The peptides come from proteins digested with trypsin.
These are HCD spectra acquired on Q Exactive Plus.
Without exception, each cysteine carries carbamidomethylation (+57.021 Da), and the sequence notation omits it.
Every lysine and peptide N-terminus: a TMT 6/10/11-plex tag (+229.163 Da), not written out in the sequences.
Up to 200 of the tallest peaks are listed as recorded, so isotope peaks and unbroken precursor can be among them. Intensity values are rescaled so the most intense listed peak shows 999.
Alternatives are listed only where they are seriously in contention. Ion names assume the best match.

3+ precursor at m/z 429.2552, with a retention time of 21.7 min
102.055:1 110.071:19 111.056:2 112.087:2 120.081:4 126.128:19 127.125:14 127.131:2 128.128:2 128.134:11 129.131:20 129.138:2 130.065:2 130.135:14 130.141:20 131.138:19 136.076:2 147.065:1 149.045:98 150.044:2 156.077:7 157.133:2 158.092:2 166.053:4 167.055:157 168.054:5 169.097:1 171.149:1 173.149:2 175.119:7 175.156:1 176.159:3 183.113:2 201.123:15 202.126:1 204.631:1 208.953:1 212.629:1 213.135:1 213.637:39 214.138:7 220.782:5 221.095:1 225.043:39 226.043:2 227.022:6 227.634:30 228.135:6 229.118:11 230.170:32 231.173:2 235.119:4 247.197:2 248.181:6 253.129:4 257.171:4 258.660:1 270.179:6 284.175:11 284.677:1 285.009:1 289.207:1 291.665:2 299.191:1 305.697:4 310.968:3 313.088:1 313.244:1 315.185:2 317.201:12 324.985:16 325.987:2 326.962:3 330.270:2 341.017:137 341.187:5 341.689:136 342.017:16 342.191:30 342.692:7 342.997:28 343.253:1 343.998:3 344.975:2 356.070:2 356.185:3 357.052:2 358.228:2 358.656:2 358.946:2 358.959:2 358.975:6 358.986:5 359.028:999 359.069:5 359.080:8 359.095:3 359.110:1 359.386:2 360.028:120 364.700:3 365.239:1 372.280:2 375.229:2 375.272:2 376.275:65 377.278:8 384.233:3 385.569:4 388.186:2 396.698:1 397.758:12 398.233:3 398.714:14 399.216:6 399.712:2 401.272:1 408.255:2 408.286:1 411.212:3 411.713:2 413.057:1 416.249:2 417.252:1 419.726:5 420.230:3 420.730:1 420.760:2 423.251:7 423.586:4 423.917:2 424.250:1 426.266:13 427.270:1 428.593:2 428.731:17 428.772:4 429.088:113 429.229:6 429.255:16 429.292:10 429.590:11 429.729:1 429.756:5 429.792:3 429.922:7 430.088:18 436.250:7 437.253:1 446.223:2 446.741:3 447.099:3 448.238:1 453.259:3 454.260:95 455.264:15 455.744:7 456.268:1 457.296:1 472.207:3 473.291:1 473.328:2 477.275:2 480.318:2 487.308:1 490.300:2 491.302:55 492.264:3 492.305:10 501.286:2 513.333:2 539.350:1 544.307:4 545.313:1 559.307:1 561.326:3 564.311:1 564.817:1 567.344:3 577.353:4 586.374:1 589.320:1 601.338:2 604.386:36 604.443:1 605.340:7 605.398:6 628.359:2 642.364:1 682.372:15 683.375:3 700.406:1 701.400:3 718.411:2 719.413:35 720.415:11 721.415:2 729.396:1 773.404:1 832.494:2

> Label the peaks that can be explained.
y1+ +K at 376.275 | y2+ +D at 491.302 | y3+ +L at 604.386 | y4+ +D at 719.413 | y5+ +L at 832.494 | b1+ +S at 317.201 | b2+ +H at 454.260 | b2++ at 227.634 | b3+ +L at 567.344 | b3++ at 284.175 | b4+ +D at 682.372 | b4++ at 341.689 | b5++ +L at 398.233 | b6++ +D at 455.744 | y2-H2O+ at 473.291 | y3-H2O+ at 586.374 | y4-H2O+ at 701.400 | b2-H2O+ at 436.250 | b6-H2O++ at 446.741 | a1+ at 289.207 | a2+ at 426.266 | a3+ at 539.350 | precursor-H2O+++ at 423.251 | precursor+++ at 429.255 | immonium H at 110.071 | intact tag at 230.170 | reporter ion at 126.128 | reporter ion at 127.125 | reporter ion at 127.131 | reporter ion at 128.128 | reporter ion at 128.134 | reporter ion at 129.131 | reporter ion at 129.138 | reporter ion at 130.135 | reporter ion at 130.141 | reporter ion at 131.138 | b2++ 13C at 228.135 | intact tag 13C at 231.173 | b3++ 13C at 284.677 | b4++ 13C at 342.191 | b4++ 13C2 at 342.692 | y1+ 13C at 377.278 | precursor-H2O+++ 13C at 423.586 | precursor-H2O+++ 13C2 at 423.917 | precursor-H2O+++ 13C3 at 424.250 | a2+ 13C at 427.270 | precursor+++ 13C at 429.590 | b2-H2O+ 13C at 437.253 | b2+ 13C at 455.264 | b2+ 13C2 at 456.268 | y2+ 13C at 492.305 | b4+ 13C at 683.375 | y4+ 13C at 720.415 | y4+ 13C2 at 721.415

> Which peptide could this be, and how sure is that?
SHLDLDK
Confidence: 0.99

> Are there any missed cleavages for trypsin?
No missed cleavages.

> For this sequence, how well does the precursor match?
Compared with the calculated m/z (429.2554), the error amounts to -0.4 ppm.

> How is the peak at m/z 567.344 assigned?
Ion: b3+. m/z: 567.344. Corresponds to the first 3 residues (SHL), charge 1+.

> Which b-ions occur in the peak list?
b1, b2, b3, b4, b5 and b6.